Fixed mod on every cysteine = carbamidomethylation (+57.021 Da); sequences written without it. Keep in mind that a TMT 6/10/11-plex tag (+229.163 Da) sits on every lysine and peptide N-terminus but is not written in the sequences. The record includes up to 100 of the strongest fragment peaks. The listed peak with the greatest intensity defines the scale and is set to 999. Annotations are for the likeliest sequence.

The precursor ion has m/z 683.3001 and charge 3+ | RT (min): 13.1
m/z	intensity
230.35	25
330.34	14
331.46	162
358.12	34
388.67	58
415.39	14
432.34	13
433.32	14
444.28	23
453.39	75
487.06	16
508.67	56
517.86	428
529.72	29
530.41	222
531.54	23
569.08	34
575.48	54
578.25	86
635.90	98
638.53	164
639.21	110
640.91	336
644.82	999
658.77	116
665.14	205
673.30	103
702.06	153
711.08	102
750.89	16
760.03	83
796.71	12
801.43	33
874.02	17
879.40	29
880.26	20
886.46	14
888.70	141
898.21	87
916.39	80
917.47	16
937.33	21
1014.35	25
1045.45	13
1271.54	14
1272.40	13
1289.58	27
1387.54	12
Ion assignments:
331.46 → y3++ +KER
388.67 → y4++ +D
453.39 → y5++ +E
517.86 → y6++ +E
575.48 → y7++ +D
658.77 → y8++ +S(ph)
702.06 → y9++ +S
760.03 → y10++ +D
358.12 → b1 +Q
530.41 → b3 +GD
1014.35 → b7
937.33 → b12++
508.67 → y6-H2O++
711.08 → y10-H3PO4++
801.43 → b6-H3PO4
916.39 → b7-H3PO4
1045.45 → b8-H3PO4
1289.58 → b10-H3PO4
888.70 → b12-H3PO4++
531.54 → b3 isotope
917.47 → b7-H3PO4 isotope
Matches:
1. QGDDSS(ph)DEEDKER, probability 75%
2. QGDDS(ph)SDEEDKER, probability 20%
Too few site-determining ions to place the modification firmly.
Protein match: Syntaxin-4 (STX4, Q12846) | Location: 10-22 | Precursor neutral mass: 2046.878 Da

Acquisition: Species: Homo sapiens. Sample conditions: strain: ALL-5 primary acute lymphoblastic leukemia cells; material: cells (G1 phase, elutriated); health: acute lymphoblastic leukemia; medium: Iscove's Modified Dulbecco's Medium with supplements; extract: phosphopeptide enriched (TiO2 and Fe-NTA). Digestion protease: trypsin. Source instrument: Orbitrap Fusion Lumos. The fragment scans are low resolution (about ±0.5 m/z).